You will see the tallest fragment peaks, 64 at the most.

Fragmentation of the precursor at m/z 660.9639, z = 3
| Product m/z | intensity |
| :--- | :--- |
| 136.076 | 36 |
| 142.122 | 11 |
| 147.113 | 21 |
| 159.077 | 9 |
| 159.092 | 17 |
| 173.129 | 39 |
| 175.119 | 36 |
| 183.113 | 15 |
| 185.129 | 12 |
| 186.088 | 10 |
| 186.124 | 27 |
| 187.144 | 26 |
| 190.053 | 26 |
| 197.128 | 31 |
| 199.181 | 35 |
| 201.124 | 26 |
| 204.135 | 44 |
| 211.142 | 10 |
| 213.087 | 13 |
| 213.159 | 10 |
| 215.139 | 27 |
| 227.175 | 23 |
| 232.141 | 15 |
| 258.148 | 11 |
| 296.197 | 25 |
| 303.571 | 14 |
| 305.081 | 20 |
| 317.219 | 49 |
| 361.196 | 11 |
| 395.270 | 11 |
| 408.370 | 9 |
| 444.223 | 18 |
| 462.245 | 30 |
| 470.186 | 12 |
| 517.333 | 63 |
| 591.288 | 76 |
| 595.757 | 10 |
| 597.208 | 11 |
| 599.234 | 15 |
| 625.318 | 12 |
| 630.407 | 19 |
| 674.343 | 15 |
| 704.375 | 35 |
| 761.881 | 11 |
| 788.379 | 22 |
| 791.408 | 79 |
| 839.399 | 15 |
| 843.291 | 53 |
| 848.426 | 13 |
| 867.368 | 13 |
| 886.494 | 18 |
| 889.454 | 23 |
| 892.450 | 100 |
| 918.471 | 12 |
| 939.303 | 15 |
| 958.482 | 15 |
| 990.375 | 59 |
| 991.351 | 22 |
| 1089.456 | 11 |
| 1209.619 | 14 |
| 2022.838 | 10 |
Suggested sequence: DPEGAEDEFVTSIETWR
Certainty: 99%
Theoretical neutral mass: 1979.8749 Da
Backbone bonds with an ion: 12 of 16
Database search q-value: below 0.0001
From protein: (Lyso)-N-acylphosphatidylethanolamine lipase (ABHD4, Q5EA59)
Residues: 116-132
Taxon: Bos taurus
Stretches of unproven order: D1-P2, E3-A5, D7-E8
Identified fragments: 892.45 = y7 | 791.41 = y6 | 591.29 = y4 | 990.38 = b9 | 843.29 = b8 | 175.12 = y1 | 704.38 = y5 | 462.25 = y3 | 159.09 = imm(W) | 599.23 = b6 | 213.09 = b2 | 625.32 = y10-H2O 2+ | 470.19 = b5 | 1089.46 = b10 | 361.20 = y2

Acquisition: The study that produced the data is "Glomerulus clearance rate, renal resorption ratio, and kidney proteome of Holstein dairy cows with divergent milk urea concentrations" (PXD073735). The sample was taken from Bos taurus. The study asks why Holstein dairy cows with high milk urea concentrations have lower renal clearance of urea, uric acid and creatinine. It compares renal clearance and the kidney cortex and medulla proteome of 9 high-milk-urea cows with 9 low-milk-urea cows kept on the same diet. The sample: strain: German Holstein; material: kidney cortex and medulla; medium: total mixed ration, 15% crude protein. Digested with trypsin. The measurements were made on Q Exactive HF.